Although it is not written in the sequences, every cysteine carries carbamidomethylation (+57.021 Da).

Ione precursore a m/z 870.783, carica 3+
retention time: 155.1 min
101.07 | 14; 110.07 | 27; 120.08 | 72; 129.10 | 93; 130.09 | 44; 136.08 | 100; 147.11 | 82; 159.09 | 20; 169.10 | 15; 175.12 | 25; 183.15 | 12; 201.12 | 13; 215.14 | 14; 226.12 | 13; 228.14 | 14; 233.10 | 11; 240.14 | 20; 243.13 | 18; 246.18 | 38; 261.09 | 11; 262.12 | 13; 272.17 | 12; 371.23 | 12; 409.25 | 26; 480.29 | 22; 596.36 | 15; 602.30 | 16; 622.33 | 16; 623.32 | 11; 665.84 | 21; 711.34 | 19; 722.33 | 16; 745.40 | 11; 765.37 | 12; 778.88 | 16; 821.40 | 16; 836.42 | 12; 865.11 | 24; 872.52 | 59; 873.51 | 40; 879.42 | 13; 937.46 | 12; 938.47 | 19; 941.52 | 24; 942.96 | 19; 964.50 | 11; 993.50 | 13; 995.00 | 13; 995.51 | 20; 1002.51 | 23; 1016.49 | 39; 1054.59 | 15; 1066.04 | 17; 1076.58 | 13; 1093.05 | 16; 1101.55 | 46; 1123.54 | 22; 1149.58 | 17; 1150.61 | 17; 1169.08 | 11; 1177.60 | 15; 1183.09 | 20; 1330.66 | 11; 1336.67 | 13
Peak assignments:
mz,ion
147.11,y1+ +K
246.18,y2+ +V
409.25,y3+ +Y
480.29,y4+ +A
941.52,y8+
1054.59,y9+ +L
938.47,y16++
995.00,y17++ +L
371.23,b3+ +KEL
243.13,b4++ +N
622.33,b5+ +H
993.50,b8+ +LEE
722.33,b12++
778.88,b13++ +L
942.96,b16++ +LSQ
1016.49,b17++ +F
1066.04,b18++ +V
1101.55,b19++ +A
1183.09,b20++ +Y
129.10,y1-H2O+
130.09,y1-NH3+
240.14,b2-H2O+
1093.05,b19-NH3++
865.11,parent-NH3+++
201.12,int LS
228.14,int LN
101.07,imm(Q)
110.07,imm(H)
120.08,imm(F)
136.08,imm(Y)
995.51,y17++ isotope
Sequences that fit: {"KELNHLEEEGQNLLSQFVAYVK + a sodium ion in place of a proton (+21.982 Da) (site open)": 0.90}
Source protein: Mitochondrial outer membrane protein OM14 C-terminal domain-containing protein (CAALFM_C101490WA, Q5A8Z9)
Position in protein: 79-100
Observed mass: 2609.327 Da

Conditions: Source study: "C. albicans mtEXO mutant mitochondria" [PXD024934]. Sample from Candida albicans. Enzymatic digestion was performed using trypsin. Tandem mass spectra were obtained on LTQ Orbitrap Elite by means of HCD fragmentation.